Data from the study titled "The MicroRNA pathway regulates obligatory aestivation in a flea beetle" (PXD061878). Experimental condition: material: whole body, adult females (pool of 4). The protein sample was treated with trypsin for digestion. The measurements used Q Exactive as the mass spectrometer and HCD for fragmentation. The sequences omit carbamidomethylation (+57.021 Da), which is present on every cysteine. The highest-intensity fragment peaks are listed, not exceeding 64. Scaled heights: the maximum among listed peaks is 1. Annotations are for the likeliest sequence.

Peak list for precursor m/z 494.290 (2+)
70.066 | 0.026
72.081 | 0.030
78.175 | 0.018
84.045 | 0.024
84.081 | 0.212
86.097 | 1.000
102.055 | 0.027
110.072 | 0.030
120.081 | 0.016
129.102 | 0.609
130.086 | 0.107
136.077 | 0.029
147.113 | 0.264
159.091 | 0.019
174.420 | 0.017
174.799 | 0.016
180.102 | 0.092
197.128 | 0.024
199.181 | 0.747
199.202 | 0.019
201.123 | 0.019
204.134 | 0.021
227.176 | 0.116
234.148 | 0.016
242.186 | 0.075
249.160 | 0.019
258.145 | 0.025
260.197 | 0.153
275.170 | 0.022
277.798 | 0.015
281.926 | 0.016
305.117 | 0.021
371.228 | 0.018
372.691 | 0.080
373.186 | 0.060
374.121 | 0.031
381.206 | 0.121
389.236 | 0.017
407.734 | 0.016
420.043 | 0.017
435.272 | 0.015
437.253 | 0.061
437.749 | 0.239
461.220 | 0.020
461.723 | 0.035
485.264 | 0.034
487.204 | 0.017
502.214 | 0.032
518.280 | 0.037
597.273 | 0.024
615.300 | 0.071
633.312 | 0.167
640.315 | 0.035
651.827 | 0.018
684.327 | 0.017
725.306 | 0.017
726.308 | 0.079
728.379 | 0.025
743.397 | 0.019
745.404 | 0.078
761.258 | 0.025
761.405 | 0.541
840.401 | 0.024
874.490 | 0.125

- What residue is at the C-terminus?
  Lysine, symbol K.

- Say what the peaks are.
  84.045 (immonium E-H2O), 84.081 (immonium K-NH3), 86.097 (immonium L/I), 102.055 (immonium E), 129.102 (y1-H2O), 130.086 (y1-NH3), 147.113 (y1), 199.181 (a2), 227.176 (b2), 242.186 (y2-H2O), 260.197 (y2), 371.228 (y3-H2O), 372.691 (y6-NH3 2+), 374.121 (int(DEE)), 381.206 (y6 2+), 389.236 (y3), 437.749 (y7 2+), 487.204 (int(DEEL)), 502.214 (int(KDEE)), 518.280 (y4), 615.300 (y5-H2O), 633.312 (y5), 728.379 (b6), 743.397 (y6-H2O), 761.405 (y6), 874.490 (y7)

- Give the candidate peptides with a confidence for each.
  1) IIKDEELK | 99%

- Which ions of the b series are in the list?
  b2 and b6.

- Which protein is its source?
  Stress-induced-phosphoprotein 1 (PSYICH_LOCUS12212, A0A9P0D9B6), residues 349 to 356.